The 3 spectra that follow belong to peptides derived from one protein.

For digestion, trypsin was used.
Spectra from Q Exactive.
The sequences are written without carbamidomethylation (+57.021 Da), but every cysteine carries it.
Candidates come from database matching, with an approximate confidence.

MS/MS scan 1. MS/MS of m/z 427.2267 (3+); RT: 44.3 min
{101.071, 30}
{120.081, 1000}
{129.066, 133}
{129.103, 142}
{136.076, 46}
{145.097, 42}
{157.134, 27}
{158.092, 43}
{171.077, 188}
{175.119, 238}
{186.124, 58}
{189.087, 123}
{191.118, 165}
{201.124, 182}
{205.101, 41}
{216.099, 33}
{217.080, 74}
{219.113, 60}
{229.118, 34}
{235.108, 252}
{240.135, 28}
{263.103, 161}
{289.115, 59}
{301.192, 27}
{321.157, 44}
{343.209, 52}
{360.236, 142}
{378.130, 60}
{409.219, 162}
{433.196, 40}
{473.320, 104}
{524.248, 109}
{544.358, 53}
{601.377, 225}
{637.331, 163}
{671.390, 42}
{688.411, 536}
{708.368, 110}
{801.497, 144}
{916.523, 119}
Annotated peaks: 120.081 -> imm F | 688.411 -> y7 | 235.108 -> int(DF-CO) | 175.119 -> y1 | 601.377 -> y6 | 201.124 -> int(LS) | 263.103 -> int(DF) | 801.497 -> y8 | 360.236 -> y3 | 129.066 -> int(GA) | 189.087 -> a2 | 916.523 -> y9 | 473.320 -> y4 | 217.080 -> b2 | 378.130 -> int(DFD) | 186.124 -> int(GK) | 544.358 -> y5 | 343.209 -> y3-NH3 | 158.092 -> y1-NH3 | 671.390 -> y7-NH3 | 229.118 -> int(DL) | 216.099 -> int(SGA) | 101.071 -> int(GA-CO) | 301.192 -> y6 2+
Best hit: TDFDLSGAIGKR
P(correct): 99%
Likely also present: FALDAYR, charge 2, m/z 428.22; its peaks: 219.113 -> b2 | 409.219 -> y3 | 524.248 -> y4 | 637.331 -> y5 | 708.368 -> y6

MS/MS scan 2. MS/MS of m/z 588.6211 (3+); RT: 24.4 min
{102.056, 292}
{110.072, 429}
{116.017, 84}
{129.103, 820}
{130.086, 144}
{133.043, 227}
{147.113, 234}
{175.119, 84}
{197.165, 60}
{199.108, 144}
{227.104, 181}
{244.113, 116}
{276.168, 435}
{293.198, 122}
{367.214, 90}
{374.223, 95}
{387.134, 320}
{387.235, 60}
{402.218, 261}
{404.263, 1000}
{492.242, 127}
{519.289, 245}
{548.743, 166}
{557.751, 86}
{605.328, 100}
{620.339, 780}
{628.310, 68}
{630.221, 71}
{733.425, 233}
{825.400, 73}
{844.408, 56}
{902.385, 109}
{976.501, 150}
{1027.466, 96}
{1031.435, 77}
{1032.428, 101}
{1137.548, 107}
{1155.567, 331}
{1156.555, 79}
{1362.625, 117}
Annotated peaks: 404.263 -> y3 | 129.103 -> y1-H2O | 620.339 -> y5 | 387.134 -> int(CPE) | 102.056 -> imm E | 402.218 -> b3 | 519.289 -> y4 | 147.113 -> y1 | 733.425 -> y6 | 133.043 -> imm C(cam) | 227.104 -> int(PE) | 976.501 -> y9 | 199.108 -> int(PE-CO) | 130.086 -> y1-NH3 | 1362.625 -> y12 | 902.385 -> b8 | 374.223 -> a3 | 367.214 -> y6 2+ | 1031.435 -> b9 | 630.221 -> int(PECGGE) | 628.310 -> b5 | 387.235 -> y3-NH3
Best hit: KICPECGGELTDTRK
P(correct): 99%

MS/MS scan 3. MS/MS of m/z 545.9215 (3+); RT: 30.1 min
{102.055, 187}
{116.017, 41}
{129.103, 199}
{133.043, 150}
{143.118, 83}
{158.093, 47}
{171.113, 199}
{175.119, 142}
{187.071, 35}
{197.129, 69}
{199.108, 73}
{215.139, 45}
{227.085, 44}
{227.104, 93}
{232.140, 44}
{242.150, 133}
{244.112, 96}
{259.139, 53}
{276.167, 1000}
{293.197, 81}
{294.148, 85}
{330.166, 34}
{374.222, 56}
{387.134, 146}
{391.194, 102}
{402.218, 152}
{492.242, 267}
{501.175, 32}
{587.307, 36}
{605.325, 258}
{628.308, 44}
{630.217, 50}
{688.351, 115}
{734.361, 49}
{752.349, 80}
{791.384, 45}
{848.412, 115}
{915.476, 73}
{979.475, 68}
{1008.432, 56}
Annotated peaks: 276.167 -> y2 | 492.242 -> y4 | 605.325 -> y5 | 102.055 -> imm E | 402.218 -> b3 | 133.043 -> imm C(cam) | 387.134 -> int(CPE) | 175.119 -> y1 | 848.412 -> y8 | 391.194 -> y3 | 227.104 -> int(PE) | 199.108 -> int(PE-CO) | 197.129 -> int(LT-H2O) | 1008.432 -> y9 | 374.222 -> a3 | 259.139 -> y2-NH3 | 630.217 -> int(PECGGE) | 734.361 -> y6 | 158.093 -> y1-NH3 | 791.384 -> y7 | 215.139 -> int(LT) | 628.308 -> b5 | 187.071 -> int(GE) | 330.166 -> int(LTD) | 501.175 -> int(PECGG)
Best hit: KICPECGGELTDTR
P(correct): 99%

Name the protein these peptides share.
Glycine--tRNA ligase (glyQS, A0A0B7GZ58, Treponema phagedenis).

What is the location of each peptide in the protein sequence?
KICPECGGELTDTR (115-128), KICPECGGELTDTRK (115-129), TDFDLSGAIGKR (384-395).

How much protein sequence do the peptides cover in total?
Of the 452 residues in the protein, the peptides cover 27, or 6%.